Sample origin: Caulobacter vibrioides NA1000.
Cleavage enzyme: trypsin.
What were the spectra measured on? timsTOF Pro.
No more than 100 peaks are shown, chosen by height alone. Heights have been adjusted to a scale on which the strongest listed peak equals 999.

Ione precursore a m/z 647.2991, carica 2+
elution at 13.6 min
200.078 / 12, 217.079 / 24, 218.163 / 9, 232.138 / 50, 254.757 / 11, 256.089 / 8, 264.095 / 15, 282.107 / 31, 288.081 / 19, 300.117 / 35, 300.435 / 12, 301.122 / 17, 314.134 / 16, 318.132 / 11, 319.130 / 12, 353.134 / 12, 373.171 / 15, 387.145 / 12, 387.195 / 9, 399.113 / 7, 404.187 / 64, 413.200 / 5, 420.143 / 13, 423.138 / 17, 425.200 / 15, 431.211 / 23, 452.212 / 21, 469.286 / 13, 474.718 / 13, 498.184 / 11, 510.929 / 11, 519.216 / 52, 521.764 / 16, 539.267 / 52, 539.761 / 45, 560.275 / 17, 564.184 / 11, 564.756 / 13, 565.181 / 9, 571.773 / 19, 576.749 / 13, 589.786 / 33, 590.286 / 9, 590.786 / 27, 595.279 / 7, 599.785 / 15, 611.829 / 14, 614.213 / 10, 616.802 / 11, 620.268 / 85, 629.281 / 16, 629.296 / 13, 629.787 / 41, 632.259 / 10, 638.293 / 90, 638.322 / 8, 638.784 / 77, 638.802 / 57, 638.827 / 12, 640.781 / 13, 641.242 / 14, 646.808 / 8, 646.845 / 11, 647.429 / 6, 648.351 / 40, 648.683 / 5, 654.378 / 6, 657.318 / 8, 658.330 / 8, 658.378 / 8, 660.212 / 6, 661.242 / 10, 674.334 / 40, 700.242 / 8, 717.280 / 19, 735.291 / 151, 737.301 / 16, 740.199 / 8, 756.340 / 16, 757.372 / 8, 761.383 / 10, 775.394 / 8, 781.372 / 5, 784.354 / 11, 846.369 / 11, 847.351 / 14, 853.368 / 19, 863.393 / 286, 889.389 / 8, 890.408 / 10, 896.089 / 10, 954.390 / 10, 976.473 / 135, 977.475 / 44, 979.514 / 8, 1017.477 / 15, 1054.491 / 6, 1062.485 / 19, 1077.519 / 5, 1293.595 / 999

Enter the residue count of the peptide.
12 residues in total.

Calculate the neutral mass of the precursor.
1292.584 Da [(m/z − 1.00728) × 2].

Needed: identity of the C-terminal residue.
The residue is arginine (R).

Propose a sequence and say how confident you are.
DTTLKDTDGN(deam)GR
Probability correct: 0.95

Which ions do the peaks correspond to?
ion	m/z
y2	232.14
y4	404.19
y5	519.22
y6	620.27
y7	735.29
y8	863.39
y9	976.47
y10	1077.52
y10 2+	539.27
y11 2+	589.79
b2	217.08
b3	318.13
b4	431.21
b6	674.33
b7	775.39
b8	890.41
y7-H2O	717.28
y8-NH3	846.37
b3-H2O	300.12
b4-H2O	413.20
b6-NH3	657.32
b7-H2O	757.37
precursor-H2O 2+	638.29
precursor-NH3 2+	638.78
precursor	1293.60
internal-DGN(deam)	288.08
b3-H2O isotope	301.12
y11 2+ isotope	590.29
y9 isotope	977.48

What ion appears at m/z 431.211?
m/z 431.211 represents b4, namely the first 4 residues (DTTL), charge 1+.

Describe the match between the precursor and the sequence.
The calculated value is m/z 647.2995, and the resulting error is -0.6 ppm.